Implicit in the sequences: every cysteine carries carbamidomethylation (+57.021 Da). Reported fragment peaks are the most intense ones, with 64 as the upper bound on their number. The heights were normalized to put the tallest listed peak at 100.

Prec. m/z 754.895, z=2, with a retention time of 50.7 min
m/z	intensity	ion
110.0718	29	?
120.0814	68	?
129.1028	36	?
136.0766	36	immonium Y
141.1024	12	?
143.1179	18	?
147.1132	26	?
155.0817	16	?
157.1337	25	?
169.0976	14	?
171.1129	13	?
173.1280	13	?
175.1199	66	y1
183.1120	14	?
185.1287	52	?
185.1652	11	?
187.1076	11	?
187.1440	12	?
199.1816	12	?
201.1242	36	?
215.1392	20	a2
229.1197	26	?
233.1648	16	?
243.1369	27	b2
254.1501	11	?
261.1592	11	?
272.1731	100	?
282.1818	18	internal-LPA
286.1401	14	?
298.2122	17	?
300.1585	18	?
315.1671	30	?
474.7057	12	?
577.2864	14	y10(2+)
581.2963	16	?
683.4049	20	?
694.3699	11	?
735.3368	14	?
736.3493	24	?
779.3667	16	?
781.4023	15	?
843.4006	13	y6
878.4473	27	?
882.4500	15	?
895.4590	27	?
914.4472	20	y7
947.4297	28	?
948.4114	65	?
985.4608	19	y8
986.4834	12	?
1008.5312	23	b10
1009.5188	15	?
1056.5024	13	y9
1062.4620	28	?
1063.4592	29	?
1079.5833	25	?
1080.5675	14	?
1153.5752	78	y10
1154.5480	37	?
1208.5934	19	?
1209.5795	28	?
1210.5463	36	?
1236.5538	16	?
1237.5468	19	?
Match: (fo)-TILPAAAQDVYYR (confidence 0.70) or T(fo)ILPAAAQDVYYR (confidence 0.05) or none of these (confidence 0.25)
Neutral mass: 1507.775 Da

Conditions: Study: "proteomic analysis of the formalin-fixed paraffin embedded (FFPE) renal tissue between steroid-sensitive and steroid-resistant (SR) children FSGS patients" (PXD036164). Sample origin: Homo sapiens. Sample conditions: material: kidney biopsy, formalin-fixed paraffin-embedded; clinical group: focal segmental glomerulosclerosis (children). For digestion, trypsin was used. Fragmentation by HCD; spectra measured on Q Exactive HF.